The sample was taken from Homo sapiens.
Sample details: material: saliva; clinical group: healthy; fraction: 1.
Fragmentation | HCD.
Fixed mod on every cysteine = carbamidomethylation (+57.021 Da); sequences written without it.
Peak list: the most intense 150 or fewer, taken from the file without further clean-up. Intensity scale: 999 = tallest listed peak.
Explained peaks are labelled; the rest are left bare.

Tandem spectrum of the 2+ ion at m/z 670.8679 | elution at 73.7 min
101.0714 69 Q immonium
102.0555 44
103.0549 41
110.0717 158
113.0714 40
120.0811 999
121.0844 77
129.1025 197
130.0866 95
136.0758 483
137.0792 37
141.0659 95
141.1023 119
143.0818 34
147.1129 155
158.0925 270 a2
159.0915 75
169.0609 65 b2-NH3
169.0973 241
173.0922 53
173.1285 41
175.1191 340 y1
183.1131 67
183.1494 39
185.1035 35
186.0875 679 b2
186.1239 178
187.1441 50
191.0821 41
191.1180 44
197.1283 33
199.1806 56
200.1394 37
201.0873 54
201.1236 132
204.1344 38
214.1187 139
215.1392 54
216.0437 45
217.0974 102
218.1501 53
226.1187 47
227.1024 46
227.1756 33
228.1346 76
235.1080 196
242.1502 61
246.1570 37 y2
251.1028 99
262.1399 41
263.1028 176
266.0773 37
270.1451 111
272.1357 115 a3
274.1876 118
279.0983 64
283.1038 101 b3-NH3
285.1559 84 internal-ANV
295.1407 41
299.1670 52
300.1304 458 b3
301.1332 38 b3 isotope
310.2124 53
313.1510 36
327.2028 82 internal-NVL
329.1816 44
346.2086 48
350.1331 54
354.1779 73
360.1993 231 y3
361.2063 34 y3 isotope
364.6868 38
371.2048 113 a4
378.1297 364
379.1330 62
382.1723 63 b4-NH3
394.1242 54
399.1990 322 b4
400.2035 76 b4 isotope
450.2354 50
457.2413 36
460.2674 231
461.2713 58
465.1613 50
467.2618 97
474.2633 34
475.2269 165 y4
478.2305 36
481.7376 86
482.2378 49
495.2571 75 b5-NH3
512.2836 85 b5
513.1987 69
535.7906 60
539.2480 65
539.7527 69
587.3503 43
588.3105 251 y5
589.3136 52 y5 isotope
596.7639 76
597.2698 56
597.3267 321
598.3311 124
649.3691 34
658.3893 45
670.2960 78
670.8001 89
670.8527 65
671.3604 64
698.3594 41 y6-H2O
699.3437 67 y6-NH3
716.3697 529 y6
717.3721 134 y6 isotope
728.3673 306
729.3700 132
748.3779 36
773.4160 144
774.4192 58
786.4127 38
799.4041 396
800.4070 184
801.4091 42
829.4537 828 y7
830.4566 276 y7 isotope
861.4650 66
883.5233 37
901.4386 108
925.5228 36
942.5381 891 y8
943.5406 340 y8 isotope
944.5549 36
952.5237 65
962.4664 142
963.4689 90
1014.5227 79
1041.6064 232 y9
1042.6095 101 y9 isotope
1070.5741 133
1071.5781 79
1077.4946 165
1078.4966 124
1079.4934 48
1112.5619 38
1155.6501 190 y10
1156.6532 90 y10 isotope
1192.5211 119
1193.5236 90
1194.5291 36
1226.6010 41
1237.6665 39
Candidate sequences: {"NANVLLQIDNAR": 0.70, "NANVILQIDNAR": 0.25}
These differ only by I and L, which have the same mass.
Precursor neutral mass: 1339.721 Da